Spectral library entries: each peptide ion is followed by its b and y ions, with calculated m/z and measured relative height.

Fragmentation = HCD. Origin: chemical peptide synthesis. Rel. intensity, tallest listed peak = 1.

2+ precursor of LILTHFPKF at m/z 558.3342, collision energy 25
166.086, 0.73 "y1"
227.175, 0.59 "b2"
294.181, 0.08 "y2"
340.259, 0.06 "b3"
388.708, 0.04 "y6^2"
391.234, 0.23 "y3"
441.307, 0.05 "b4"
445.250, 0.42 "y7^2"
501.792, 0.21 "y8^2"
538.302, 0.19 "y4"
578.366, 0.07 "b5"
675.361, 0.10 "y5"
725.434, 0.24 "b6"
776.409, 0.34 "y6"
889.493, 1.00 "y7"
1002.577, 0.05 "y8"

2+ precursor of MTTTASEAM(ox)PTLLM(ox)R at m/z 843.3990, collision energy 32
175.119, 0.08 "y1"
233.095, 0.25 "b2"
322.154, 0.10 "y2"
334.143, 0.03 "b3"
435.238, 0.15 "y3"
447.233, 0.02 "y7^2"
506.228, 0.04 "b5"
548.323, 0.08 "y4"
593.260, 0.02 "b6"
649.370, 0.03 "y5"
746.423, 1.00 "y6"
793.340, 0.03 "b8"
893.458, 0.23 "y7"
964.495, 0.32 "y8"
1093.538, 0.18 "y9"
1180.570, 0.40 "y10"
1251.607, 0.16 "y11"
1352.655, 0.08 "y12"
1453.703, 0.05 "y13"

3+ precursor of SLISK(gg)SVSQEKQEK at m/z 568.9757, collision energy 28
147.113, 0.03 "y1"
201.123, 0.29 "b2"
314.207, 0.04 "b3"
438.725, 0.03 "y7^2"
531.775, 0.07 "y9^2"
652.844, 0.10 "y10^2"
661.352, 0.02 "y5"
696.360, 0.81 "y11^2"
752.902, 1.00 "y12^2"
789.410, 0.02 "y6"
876.442, 0.06 "y7"
975.511, 0.02 "y8"
1062.543, 0.07 "y9"

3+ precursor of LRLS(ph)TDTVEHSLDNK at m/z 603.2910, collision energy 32
147.113, 0.38 "y1"
261.156, 1.00 "y2"
270.192, 0.09 "b2"
357.182, 0.28 "y6^2"
376.183, 0.05 "y3"
421.704, 0.09 "y7^2"
434.202, 0.06 "b7^2"
471.238, 0.07 "y8^2"
489.267, 0.14 "y4"
521.762, 0.10 "y9^2"
550.275, 0.06 "b4"
576.299, 0.43 "y5"
616.787, 0.16 "b10^2"
629.799, 0.05 "y11^2"
660.303, 0.16 "b11^2"
713.358, 0.40 "y6"
766.349, 0.23 "b6"
774.359, 0.68 "b13^2"
831.380, 0.12 "b14^2"
842.400, 0.32 "y7"
867.397, 0.11 "b7"
1095.508, 0.23 "b9"

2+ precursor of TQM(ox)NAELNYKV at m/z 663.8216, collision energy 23
230.114, 0.70 "b2"
246.181, 0.30 "y2"
377.149, 0.12 "b3"
409.245, 0.16 "y3"
491.192, 0.04 "b4"
523.287, 0.24 "y4"
549.268, 0.16 "y9^2"
562.229, 0.12 "b5"
605.282, 0.06 "b10^2"
613.298, 0.18 "y10^2"
636.372, 0.18 "y5"
691.272, 0.12 "b6"
765.414, 0.24 "y6"
804.356, 0.10 "b7"
836.451, 0.16 "y7"
918.399, 0.14 "b8"
950.494, 0.36 "y8"
1081.462, 0.24 "b9"
1097.530, 1.00 "y9"

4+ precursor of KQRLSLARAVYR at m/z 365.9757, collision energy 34
175.119, 0.08 "y1"
338.182, 0.06 "y2"
368.217, 0.07 "y6^2"
399.253, 0.01 "b7^2"
402.247, 0.06 "y10^3"
413.262, 0.02 "b3"
424.759, 0.07 "y7^2"
437.251, 0.04 "y3"
444.933, 1.00 "y11^3"
468.275, 0.15 "y8^2"
508.288, 0.07 "y4"
524.817, 0.10 "y9^2"

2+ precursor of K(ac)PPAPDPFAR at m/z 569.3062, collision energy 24
175.119, 0.01 "y1"
268.166, 0.31 "b2"
351.682, 0.05 "y6^2"
365.218, 0.05 "b3"
435.727, 0.35 "y8^2"
436.255, 0.29 "b4"
484.253, 1.00 "y9^2"
490.277, 0.42 "y4"
648.335, 0.18 "b6"
702.357, 0.38 "y6"
773.394, 0.04 "y7"
870.447, 0.92 "y8"
967.500, 0.05 "y9"